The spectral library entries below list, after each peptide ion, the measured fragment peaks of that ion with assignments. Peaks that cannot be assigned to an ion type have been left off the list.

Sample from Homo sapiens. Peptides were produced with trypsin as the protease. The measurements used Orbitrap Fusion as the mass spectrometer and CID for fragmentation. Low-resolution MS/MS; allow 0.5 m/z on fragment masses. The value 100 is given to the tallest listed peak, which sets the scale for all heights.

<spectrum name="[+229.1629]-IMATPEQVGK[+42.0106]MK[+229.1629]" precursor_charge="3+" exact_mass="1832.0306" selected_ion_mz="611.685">
<m_z>367.88 376.27 377.22 417.42 489.35 491.71 500.79 507.35 508.48 545.31 550.52 578.97 646.41 647.58 664.01 677.45 729.49 734.44 735.52 833.48 872.41 1000.55 1099.70</m_z>
<RelativeIntensity>9 52 8 13 5 12 23 65 8 7 44 22 20 3 100 10 39 33 6 5 4 9 9</RelativeIntensity>
<ann>"y4++" "y1+" "y1+ M+1" "y5++" "y2-H2O+" "b7-H2O++ or y11-H2O+++" "b7++" "y2+" "y2+ M+1" "b3+" "b8++" "b9++" "b4+" "b4+ M+1" "b10++" "y3+" "b11++" "y4+" "y4+ M+1" "y5+" "b6+" "b7+" "b8+"</ann>
</spectrum>
Estimated confidence: firm

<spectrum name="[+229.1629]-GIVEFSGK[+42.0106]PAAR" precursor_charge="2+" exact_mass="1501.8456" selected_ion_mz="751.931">
<m_z>287.22 372.25 397.25 398.28 400.26 401.28 414.34 415.40 471.38 499.25 500.31 628.40 711.28 728.27 743.23 775.39 875.45 919.60 1004.50 1089.60 1103.61 1328.80</m_z>
<RelativeIntensity>37 40 31 11 86 21 43 11 16 65 22 100 9 35 68 31 78 13 41 56 39 12</RelativeIntensity>
<ann>"b1+" "a2+" "y4-NH3+" "y4-NH3+ M+1" "b2+" "b2+ M+1" "y4+" "y4+ M+1" "a3+" "b3+" "b3+ M+1" "b4+" "y7-NH3+" "y7+" "precursor-H2O++" "b5+" "y8+" "b7+" "y9+" "b8+" "y10+" "b11+"</ann>
</spectrum>
Estimated confidence: firm

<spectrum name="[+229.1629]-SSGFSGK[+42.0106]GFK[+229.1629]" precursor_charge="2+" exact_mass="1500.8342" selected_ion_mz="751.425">
<m_z>289.22 317.27 358.22 376.24 386.29 404.17 433.24 461.21 523.34 580.32 581.30 608.21 667.34 695.30 742.39 807.40 894.51 922.52 923.60 979.55 1041.64 1098.72 1167.61 1185.64 1186.44</m_z>
<RelativeIntensity>6 14 3 45 5 16 4 18 16 100 4 49 8 31 96 42 64 52 5 19 14 45 4 32 7</RelativeIntensity>
<ann>"a1+" "b1+" "y1-H2O+" "y1+ or a2+" "b2-H2O+" "b2+" "a3+" "b3+" "y2+" "y3+" "y3+ M+1" "b4+" "a5+" "b5+" "precursor-H2O++" "y5+" "y6+" "b7+" "b7+ M+1" "b8+" "y7+" "y8+" "y9-H2O+" "y9+" "y9+ M+1"</ann>
</spectrum>
Estimated confidence: firm